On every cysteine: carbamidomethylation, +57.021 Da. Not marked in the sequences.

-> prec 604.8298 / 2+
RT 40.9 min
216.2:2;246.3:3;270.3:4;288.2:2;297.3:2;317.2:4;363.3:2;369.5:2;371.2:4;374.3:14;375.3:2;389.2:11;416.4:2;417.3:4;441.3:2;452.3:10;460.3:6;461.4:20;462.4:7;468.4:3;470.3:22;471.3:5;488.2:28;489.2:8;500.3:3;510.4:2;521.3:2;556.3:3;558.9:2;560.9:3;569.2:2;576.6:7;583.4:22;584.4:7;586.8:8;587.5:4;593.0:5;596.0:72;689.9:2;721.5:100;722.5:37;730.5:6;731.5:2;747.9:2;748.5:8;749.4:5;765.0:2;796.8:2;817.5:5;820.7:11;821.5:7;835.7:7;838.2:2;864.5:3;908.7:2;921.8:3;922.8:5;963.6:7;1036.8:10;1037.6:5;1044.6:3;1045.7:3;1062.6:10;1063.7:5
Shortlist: {"ATDTVLFSGAVK": 0.99}
Modifications: none
Precursor error: +0.2 ppm
Explained intensity: 83%
From protein: Leucine-binding protein domain-containing protein (ACA1_279470, L8H749)
Location: 556-567
Protein's organism: Acanthamoeba castellanii
Precursor neutral mass: 1207.645 Da
Termini: one end was not made by the enzyme
Assigned peaks:
y7: 721.5
precursor-H2O²⁺: 596.0
y7 M+1: 722.5
b5: 488.2
b6-H2O: 583.4
b5-H2O: 470.3
y5: 461.4
y4: 374.3
y8: 820.7
b4: 389.2
y10: 1036.8
y9-H2O²⁺: 452.3
b11: 1062.6
b7: 748.5
b5 M+1: 489.2
b10: 963.6
b8: 835.7
y5 M+1: 462.4
b6-H2O M+1: 584.4
b7-H2O: 730.5
a5: 460.3
b11 M+1: 1063.7
y10 M+1: 1037.6
b8-H2O: 817.5
b4-H2O: 371.2
b3-H2O: 270.3
y3: 317.2
b11-H2O: 1044.6
y2: 246.3
b11-H2O M+1: 1045.7
a9: 864.5
b7-H2O M+1: 731.5
y4 M+1: 375.3
b3: 288.2

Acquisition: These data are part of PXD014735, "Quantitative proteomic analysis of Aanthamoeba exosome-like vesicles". Sample species: Acanthamoeba castellanii. The sample: strain: ATCC 30010; material: extracellular vesicles from culture supernatant; medium: PYG medium (proteose peptone yeast extract glucose); extract: exosome-like vesicle protein, trypsin digest, desalted. Digestion enzyme: trypsin. Note that the data were acquired on LTQ Orbitrap with CID fragmentation. Fragment m/z values are accurate only to about 0.5.